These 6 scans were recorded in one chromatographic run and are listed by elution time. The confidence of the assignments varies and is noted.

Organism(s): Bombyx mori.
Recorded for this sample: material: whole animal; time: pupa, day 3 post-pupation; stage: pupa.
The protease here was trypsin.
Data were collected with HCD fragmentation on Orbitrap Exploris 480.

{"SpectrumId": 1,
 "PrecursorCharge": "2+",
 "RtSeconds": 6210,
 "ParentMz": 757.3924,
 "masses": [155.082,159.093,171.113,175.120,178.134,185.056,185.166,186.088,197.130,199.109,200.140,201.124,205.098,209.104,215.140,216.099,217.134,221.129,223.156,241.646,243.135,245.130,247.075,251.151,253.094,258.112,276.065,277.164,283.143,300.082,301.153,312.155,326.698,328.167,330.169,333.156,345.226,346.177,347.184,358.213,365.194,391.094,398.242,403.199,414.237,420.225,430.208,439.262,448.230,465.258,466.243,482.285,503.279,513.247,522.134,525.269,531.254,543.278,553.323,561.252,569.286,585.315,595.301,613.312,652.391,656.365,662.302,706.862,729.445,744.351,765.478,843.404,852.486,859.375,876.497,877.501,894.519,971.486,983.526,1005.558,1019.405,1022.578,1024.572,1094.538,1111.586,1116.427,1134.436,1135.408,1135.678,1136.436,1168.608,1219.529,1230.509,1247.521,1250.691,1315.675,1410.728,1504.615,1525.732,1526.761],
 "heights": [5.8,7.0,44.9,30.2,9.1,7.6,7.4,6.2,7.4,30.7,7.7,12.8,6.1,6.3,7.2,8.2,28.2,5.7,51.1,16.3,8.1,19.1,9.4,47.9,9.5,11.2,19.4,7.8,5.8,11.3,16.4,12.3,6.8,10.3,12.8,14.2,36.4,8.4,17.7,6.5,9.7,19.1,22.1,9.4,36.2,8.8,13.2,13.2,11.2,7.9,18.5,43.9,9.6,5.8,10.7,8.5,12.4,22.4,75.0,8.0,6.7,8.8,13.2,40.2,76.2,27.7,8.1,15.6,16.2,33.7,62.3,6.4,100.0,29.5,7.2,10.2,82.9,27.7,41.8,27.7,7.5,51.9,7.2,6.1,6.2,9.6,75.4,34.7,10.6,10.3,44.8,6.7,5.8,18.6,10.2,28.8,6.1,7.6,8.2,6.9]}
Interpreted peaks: a2 (171.113), b2 (199.109), y3-H2O (283.143), y3 (301.153), b3-H2O (328.167), internal FGQ (333.156), b3 (346.177), b4 (403.199), y4 (414.237), internal PFGQ (430.208), b5-H2O (513.247), y5-H2O (525.269), b5 (531.254), y5 (543.278), internal PFGQM (561.252), y6 (656.365), b6 (662.302), y13^2 (706.862), y8 (852.486), y9 (983.526), y10 (1111.586), y11 (1168.608), y12 (1315.675)
Putative peptide: TPFGQMPVLEID(-18.01)GK 90%
Monoisotopic mass: 1512.7647 Da | Cleavages seen: 10 of 13 | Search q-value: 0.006 | From protein: glutathione transferase (GST sigma, Q5CCJ4) | Residues whose order the peaks leave open: P7-V8, D12-K14

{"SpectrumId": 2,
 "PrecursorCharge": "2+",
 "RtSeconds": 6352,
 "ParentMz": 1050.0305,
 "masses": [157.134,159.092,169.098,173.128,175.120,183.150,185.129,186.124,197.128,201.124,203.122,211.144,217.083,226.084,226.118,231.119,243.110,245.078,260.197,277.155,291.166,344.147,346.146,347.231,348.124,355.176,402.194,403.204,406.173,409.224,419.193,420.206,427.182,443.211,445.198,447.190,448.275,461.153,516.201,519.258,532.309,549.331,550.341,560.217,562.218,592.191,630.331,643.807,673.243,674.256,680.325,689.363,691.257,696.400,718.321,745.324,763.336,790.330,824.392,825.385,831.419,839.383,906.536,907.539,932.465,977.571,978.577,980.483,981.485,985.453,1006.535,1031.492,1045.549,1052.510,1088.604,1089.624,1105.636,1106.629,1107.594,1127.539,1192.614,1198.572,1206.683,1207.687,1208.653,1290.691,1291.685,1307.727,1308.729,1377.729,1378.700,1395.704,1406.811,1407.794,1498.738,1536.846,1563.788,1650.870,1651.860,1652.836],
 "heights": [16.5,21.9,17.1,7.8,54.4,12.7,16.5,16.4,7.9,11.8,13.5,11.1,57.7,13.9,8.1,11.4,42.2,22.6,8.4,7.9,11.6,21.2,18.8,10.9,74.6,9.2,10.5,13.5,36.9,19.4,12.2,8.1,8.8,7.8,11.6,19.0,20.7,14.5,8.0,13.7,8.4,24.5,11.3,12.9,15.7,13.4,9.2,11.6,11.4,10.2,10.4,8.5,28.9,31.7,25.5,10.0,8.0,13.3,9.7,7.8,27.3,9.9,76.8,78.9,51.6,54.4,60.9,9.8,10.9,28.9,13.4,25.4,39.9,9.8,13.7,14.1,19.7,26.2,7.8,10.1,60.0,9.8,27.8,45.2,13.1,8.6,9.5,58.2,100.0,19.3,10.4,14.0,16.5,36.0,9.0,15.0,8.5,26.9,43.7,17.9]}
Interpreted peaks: b2 (217.083), y2 (260.197), internal VDE (344.147), internal DMV (346.146), y3 (347.231), b3 (348.124), internal DEVT (445.198), b4 (447.190), y4 (448.275), y5 (549.331), b5 (562.218), b6-H2O (673.243), b6 (691.257), y6 (696.400), b7 (790.330), y8 (906.536), y8 isotope (907.539), y17-NH3^2 (932.465), y9 (977.571), y9 isotope (978.577), y10-NH3 (1088.604), y10 (1105.636), y11 (1206.683), y11 isotope (1207.687), y12-NH3 (1290.691), y12-NH3 isotope (1291.685), y12 (1307.727), y12 isotope (1308.729), y13 (1406.811), y15 (1650.870), y15 isotope (1651.860)
Putative peptide: TDMVDEVTTQAPIFTTSLK picked at isotope +2 99%
Monoisotopic mass: 2096.0347 Da | Cleavages seen: 15 of 18 | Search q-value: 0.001 | From protein: KETTIN (Bmkettin, Q8T103) | Residues whose order the peaks leave open: T1-D2, P12-I13, L18-K19

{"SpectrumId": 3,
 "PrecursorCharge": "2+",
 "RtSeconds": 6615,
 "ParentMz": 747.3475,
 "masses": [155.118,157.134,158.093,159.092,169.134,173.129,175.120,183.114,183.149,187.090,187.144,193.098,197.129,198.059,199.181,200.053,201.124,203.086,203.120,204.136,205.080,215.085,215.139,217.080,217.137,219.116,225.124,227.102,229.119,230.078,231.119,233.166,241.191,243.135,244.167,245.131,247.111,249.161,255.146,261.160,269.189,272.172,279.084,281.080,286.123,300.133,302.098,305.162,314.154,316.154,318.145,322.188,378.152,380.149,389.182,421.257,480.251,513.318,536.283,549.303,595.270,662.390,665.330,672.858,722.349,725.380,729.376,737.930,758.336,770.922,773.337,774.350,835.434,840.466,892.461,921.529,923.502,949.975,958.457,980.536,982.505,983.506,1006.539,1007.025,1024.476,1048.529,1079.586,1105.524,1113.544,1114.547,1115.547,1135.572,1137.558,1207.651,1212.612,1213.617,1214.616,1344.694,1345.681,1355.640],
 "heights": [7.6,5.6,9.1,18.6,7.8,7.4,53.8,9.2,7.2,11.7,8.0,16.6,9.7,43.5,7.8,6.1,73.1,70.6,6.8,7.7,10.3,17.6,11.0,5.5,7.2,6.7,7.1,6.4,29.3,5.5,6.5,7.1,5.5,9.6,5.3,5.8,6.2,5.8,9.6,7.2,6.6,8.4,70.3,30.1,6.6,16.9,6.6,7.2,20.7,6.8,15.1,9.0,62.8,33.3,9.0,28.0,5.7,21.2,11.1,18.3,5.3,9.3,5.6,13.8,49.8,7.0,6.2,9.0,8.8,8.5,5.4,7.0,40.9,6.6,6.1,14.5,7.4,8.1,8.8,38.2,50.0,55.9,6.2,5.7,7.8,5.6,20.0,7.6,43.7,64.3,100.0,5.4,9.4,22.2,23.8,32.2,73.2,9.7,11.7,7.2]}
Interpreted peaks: y1-NH3 (158.093), y1 (175.120), b2-CH4SO (215.085), b2 (279.084), internal GED (302.098), y2-NH3 (305.162), b3-CH4SO (314.154), y2 (322.188), b3 (378.152), y3 (421.257), y4 (536.283), y5 (665.330), y6 (722.349), y7 (835.434), y8 (982.505), y8 isotope (983.506), y9 (1113.544), y9 isotope (1114.547), y9 2nd isotope (1115.547), y10 (1212.612), y10 isotope (1213.617), y10 2nd isotope (1214.616)
Putative peptide: M(+15.99)MVMFLGEDVFR picked at isotope +3 45% or MM(+15.99)VMFLGEDVFR picked at isotope +3 40%
Too few site-determining ions to place the modification firmly.
From protein: Aminopeptidase (101745887, I3VR83)

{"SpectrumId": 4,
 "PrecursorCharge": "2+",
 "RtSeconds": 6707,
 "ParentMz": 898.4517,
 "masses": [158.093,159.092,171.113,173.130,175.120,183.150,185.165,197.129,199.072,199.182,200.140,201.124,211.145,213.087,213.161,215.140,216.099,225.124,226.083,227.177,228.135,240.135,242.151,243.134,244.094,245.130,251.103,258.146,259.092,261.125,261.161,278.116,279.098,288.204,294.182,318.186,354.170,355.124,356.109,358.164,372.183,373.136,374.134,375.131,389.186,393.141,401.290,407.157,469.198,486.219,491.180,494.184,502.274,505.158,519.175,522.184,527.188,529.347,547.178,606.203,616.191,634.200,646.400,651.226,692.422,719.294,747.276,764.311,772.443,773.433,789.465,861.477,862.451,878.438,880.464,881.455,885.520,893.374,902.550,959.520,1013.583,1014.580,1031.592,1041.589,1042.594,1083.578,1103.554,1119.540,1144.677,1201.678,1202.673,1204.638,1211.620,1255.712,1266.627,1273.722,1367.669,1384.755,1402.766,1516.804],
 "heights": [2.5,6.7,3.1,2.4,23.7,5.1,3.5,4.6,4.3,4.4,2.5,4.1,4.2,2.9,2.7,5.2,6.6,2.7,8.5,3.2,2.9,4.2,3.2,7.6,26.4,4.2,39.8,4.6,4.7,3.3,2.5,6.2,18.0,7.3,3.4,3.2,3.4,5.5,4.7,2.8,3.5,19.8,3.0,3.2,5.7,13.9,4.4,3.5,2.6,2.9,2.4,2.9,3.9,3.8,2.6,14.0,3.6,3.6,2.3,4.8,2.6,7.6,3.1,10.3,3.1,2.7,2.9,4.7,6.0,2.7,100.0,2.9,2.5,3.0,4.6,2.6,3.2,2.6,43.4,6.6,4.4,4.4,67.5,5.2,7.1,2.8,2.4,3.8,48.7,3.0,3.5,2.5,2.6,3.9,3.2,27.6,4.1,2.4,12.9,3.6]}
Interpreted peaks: y1-NH3 (158.093), y1 (175.120), internal LP-CO (183.150), internal LL-CO (199.182), internal LP (211.145), internal EI-CO (215.140), internal NE-CO (216.099), internal EI-H2O (225.124), internal NE-H2O (226.083), internal LL (227.177), internal QL (242.151), internal EI (243.134), internal NE (244.094), a2 (251.103), internal EE (259.092), internal PY (261.125), internal YN (278.116), b2 (279.098), y2 (288.204), internal NEE-H2O (355.124), internal NEE (373.136), b3-H2O (375.131), internal PYQ (389.186), b3 (393.141), y3 (401.290), internal YNE (407.157), internal NEEI (486.219), b4-NH3 (505.158), b4 (522.184), y4 (529.347), b5-NH3 (634.200), b5 (651.226), b6 (764.311), y6-NH3 (772.443), y6 (789.465), y7-NH3 (885.520), y7 (902.550), y8-H2O (1013.583), y8-H2O isotope (1014.580), y8 (1031.592), y9 (1144.677), y10-H2O (1255.712), y10 (1273.722), y11-H2O (1384.755), y11 (1402.766), y12 (1516.804)
Putative peptide: DYNEEIELPYQLLR picked at isotope +1 99%
Monoisotopic mass: 1793.8836 Da | Cleavages seen: 11 of 13 | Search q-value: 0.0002 | Residues whose order the peaks leave open: D1-Y2, P9-Y10

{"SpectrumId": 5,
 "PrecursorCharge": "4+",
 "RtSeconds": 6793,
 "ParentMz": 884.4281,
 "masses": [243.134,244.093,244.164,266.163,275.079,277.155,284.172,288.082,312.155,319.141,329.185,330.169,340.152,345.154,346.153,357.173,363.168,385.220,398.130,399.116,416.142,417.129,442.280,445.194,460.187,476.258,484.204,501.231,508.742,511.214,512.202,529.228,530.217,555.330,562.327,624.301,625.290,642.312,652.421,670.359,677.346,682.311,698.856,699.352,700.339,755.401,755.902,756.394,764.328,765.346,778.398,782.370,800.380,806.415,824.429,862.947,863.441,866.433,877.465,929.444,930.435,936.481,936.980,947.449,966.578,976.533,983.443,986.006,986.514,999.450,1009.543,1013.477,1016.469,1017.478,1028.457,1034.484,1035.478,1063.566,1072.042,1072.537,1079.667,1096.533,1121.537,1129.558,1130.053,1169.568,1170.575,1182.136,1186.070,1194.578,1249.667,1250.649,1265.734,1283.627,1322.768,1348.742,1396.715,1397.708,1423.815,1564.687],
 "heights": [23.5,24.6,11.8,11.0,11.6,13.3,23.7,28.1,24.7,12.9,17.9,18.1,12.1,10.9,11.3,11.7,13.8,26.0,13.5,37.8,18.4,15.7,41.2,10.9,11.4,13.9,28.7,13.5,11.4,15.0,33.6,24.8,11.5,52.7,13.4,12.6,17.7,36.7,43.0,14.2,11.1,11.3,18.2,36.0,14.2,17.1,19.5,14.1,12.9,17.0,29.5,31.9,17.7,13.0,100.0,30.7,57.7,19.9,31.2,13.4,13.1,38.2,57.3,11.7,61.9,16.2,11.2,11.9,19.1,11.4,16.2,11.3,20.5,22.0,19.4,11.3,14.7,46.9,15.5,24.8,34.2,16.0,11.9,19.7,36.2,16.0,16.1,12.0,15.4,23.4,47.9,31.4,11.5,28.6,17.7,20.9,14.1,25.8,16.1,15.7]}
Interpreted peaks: internal GN(+0.98)A (244.093), y2-H2O (266.163), y2 (284.172), internal GDD (288.082), internal SLE-H2O (312.155), internal SQL (329.185), internal SLE (330.169), internal FSQ (363.168), y3 (385.220), b4-H2O (398.130), b4-NH3 (399.116), b4 (416.142), internal EDGD (417.129), internal SLED (445.194), a5 (501.231), b5-H2O (511.214), b5-NH3 (512.202), b5 (529.228), y5 (555.330), b6-H2O (624.301), b6-NH3 (625.290), b6 (642.312), y6 (670.359), b7-NH3 (682.311), y13^2 (698.856), y13^2 isotope (699.352), y14^2 (755.401), y14^2 isotope (755.902), b8-H2O (782.370), b8 (800.380), y8-H2O (806.415), y8 (824.429), y16^2 (862.947), y16^2 isotope (863.441), b9-H2O (929.444), b9-NH3 (930.435), y17^2 (936.481), y17^2 isotope (936.980), b9 (947.449), y18^2 (986.006), y18^2 isotope (986.514), y10 (1009.543), b10-H2O (1016.469), b10-H2O isotope (1017.478), b10 (1034.484), b10 isotope (1035.478), y20^2 (1072.042), y20^2 isotope (1072.537), y21^2 (1129.558), y21^2 isotope (1130.053), y11 (1169.568), y11 isotope (1170.575), y12 (1283.627), y13 (1396.715), y13 isotope (1397.708)
Putative peptide: QGDDILGTFSLEDGDVFSQLINC(+57.02)GKPGN(+0.98)AVTHK picked at isotope +1 90%
Monoisotopic mass: 3532.6780 Da | Cleavages seen: 21 of 32 | From protein: Putative defense protein (Q008X1) | Residues whose order the peaks leave open: Q1-D4, G7-T8, L11-E12, G14-D15, S18-Q19, G24-K25, P26-G27, A29-V30, H32-K33

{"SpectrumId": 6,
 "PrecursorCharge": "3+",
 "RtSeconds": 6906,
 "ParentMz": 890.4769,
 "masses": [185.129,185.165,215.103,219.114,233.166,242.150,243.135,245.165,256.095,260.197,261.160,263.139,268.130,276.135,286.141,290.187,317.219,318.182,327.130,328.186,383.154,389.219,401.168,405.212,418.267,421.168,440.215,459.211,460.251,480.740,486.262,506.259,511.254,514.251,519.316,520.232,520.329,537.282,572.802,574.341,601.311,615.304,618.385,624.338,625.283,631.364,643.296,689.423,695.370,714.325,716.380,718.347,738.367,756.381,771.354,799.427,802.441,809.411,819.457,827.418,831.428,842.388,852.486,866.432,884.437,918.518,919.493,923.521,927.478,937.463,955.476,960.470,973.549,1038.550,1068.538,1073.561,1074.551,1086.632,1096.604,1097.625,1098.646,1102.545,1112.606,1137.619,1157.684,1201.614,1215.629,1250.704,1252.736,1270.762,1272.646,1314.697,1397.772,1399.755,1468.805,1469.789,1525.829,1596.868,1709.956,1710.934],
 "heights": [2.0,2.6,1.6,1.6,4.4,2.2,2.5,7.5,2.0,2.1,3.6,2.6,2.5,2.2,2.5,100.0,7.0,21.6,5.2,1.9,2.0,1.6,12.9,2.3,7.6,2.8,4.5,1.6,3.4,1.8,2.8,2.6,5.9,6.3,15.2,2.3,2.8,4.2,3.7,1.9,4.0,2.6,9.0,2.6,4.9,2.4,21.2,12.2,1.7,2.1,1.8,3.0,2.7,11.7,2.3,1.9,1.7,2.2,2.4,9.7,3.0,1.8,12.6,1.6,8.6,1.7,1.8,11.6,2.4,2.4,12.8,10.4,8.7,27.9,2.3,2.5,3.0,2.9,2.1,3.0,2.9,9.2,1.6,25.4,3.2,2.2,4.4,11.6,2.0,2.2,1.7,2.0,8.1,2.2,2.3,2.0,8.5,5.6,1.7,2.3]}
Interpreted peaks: internal IA (185.129), internal VD (215.103), internal AF (219.114), internal FL-CO (233.166), internal IAG (242.150), internal LE (243.135), y2 (260.197), internal FL (261.160), internal PST-H2O (268.130), internal GAF (276.135), internal PST (286.141), a2 (290.187), y3 (317.219), b2 (318.182), internal LVD (328.186), internal GAFL (389.219), internal PSTD (401.168), internal AYAV (405.212), y4 (418.267), internal TDLE (459.211), internal PSTDL (514.251), y5 (519.316), y6 (618.385), internal PSTDLE (643.296), y7 (689.423), b6 (718.347), b7 (831.428), y8 (852.486), y9 (923.521), b8 (960.470), y10 (1038.550), b9 (1073.561), y11 (1137.619), b11 (1201.614), y12 (1250.704), b12 (1272.646), y13 (1397.772), y14 (1468.805), y15 (1525.829), y16 (1596.868), y17 (1709.956)
Putative peptide: (+57.02)-FIPSTDLEIAGAFLVDAYAVTTGLK 65% or something unlisted 35%